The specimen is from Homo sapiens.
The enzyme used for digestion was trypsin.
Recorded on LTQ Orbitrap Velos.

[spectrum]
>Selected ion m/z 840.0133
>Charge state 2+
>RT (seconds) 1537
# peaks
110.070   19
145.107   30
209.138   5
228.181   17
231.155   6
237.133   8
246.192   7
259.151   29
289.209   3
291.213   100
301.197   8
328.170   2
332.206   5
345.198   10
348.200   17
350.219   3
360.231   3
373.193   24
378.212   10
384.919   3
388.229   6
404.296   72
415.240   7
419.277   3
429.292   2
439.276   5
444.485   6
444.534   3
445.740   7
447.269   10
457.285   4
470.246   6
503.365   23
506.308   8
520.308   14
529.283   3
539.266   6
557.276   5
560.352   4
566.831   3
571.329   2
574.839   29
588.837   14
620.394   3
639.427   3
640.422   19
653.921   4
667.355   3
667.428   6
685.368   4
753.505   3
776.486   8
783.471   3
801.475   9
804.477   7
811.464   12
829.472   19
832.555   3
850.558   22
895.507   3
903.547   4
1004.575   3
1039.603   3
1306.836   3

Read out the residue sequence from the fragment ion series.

In neutral form, the 2+ precursor at m/z 840.0133 has a mass of 1678.012 Da.

y fragments, read from the C-terminus, starting with one water and one proton (19.018):
y1 291.213: +272.195 = K(+144.10)
y2 404.296: +113.083 = L/I
y3 503.365: +99.069 = V
y4 640.422: +137.057 = H
y5 753.505: +113.083 = L/I
y6 850.558: +97.053 = P
y 1306.836: +456.278 = an unresolved gap
Between the last y ion and the whole peptide (MH+): 372.18 = a gap consistent with M + P, or N + N, after taking off the terminal +144.10

The b-ion series, read from the N-terminus, with a start of 1.007 (one proton):
b1 259.151: +258.144 = N with the terminal +144.10
b2 373.193: +114.042 = N
b3 470.246: +97.053 = P
b4 557.276: +87.030 = S
b5 829.472: +272.196 = K(+144.10)
b7 1039.603: +210.131 = a gap consistent with L/I + P

With a calculated mass of 1678.026 Da, (itraq4)-NNPSK(itraq4)PLHVIK(itraq4) is the matched peptide. The masses do not tell L from I, so that choice is not read from the ladders.

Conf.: 0.99
Ion assignments: [(110.070, "imm H"), (145.107, "intact tag"), (209.138, "int(HV-CO)"), (231.155, "a1"), (237.133, "int(HV)"), (259.151, "b1"), (291.213, "y1"), (345.198, "a2"), (348.200, "int(PLH)"), (350.219, "int(LHV)"), (360.231, "int(SK(itraq4))"), (373.193, "b2"), (404.296, "y2"), (415.240, "b5++"), (439.276, "int(PSK(itraq4)-H2O)"), (447.269, "int(PLHV)"), (457.285, "int(PSK(itraq4))"), (470.246, "b3"), (503.365, "y3"), (520.308, "b7++"), (529.283, "a4"), (539.266, "b4-H2O"), (557.276, "b4"), (560.352, "int(PLHVI)"), (571.329, "int(NPSK(itraq4))"), (588.837, "b8++"), (620.394, "int(K(itraq4)PLH)"), (640.422, "y4"), (653.921, "y9++"), (667.428, "int(PSK(itraq4)PL)"), (753.505, "y5"), (801.475, "a5"), (804.477, "int(PSK(itraq4)PLH)"), (811.464, "b5-H2O"), (829.472, "b5"), (850.558, "y6"), (1039.603, "b7"), (1306.836, "y9")]